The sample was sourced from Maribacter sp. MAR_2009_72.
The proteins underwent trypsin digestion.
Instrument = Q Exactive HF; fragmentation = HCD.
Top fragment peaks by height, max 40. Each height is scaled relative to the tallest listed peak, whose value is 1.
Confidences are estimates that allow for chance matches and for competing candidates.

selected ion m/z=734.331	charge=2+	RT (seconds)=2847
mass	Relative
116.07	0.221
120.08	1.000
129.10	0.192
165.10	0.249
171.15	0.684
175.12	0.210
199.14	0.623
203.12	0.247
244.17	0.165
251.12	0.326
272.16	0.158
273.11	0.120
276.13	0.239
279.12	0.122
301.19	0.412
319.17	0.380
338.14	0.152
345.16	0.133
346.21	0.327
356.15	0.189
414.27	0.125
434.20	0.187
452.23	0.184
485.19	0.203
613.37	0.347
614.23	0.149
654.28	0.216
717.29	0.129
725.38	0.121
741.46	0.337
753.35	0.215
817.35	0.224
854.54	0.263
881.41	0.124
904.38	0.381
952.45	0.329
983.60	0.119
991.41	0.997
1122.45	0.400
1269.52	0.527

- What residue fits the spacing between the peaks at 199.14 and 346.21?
  Gap of 147.07 observed, consistent with residue mass 147.07 for phenylalanine (F).

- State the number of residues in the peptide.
  Residue count: 12.

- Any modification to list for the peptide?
  No, there is none to report.

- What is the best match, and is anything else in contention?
  VVFMSSYSDNYR (99%)

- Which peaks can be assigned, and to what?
  120.08 imm F; 171.15 a2; 175.12 y1; 199.14 b2; 251.12 int FM-CO; 279.12 int FM; 338.14 int SSY; 346.21 b3; 452.23 y3; 654.28 y5; 817.35 y6; 904.38 y7; 991.41 y8; 1122.45 y9; 1269.52 y10

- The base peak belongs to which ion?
  The ion imm F gives the peak at m/z 120.08; it corresponds to the immonium ion of phenylalanine.

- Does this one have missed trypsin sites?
  The peptide contains none.

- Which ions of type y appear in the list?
  y1, y3, y5, y6, y7, y8, y9 and y10.